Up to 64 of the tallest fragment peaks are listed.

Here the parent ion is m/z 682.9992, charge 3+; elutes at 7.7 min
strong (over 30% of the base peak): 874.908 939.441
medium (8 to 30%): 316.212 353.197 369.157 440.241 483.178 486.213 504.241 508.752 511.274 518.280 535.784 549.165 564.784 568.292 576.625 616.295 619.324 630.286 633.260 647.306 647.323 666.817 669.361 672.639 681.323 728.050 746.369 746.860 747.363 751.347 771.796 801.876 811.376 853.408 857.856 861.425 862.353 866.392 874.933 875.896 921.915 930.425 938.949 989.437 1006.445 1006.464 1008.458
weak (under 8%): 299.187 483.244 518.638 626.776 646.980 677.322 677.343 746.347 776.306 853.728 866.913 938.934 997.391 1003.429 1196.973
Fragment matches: y10-H2O²⁺ (616.295), y5-NH3 (630.286), y5 (647.306), b5 (669.361), precursor-NH3³⁺ (677.322), y6 (746.369), y13-H2O²⁺ (801.876), y14-NH3²⁺ (866.392), y14²⁺ (874.908), y15-NH3²⁺ (930.425), y15²⁺ (938.934), y8-NH3 (989.437), y8 (1006.464)
Best match: (cam)-LQQELEDKMEVEQQSR, speculative

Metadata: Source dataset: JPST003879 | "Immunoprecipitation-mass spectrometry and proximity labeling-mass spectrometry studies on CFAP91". This sample is of Mus musculus origin. The study asks which proteins interact with or lie close to the radial spoke 3 protein CFAP91 in mouse testis and sperm. Testis lysates from wild-type mice and from Cfap91 knockout mice rescued with a CFAP91-BioID2-3xFLAG transgene were immunoprecipitated with anti-FLAG. Sperm from the same genotypes were biotin-labelled and streptavidin pull-downs were analysed by LC-MS/MS. Sample conditions: method: nanoLC-MS/MS, timsTOF Pro. Enzymatic digestion was performed using trypsin.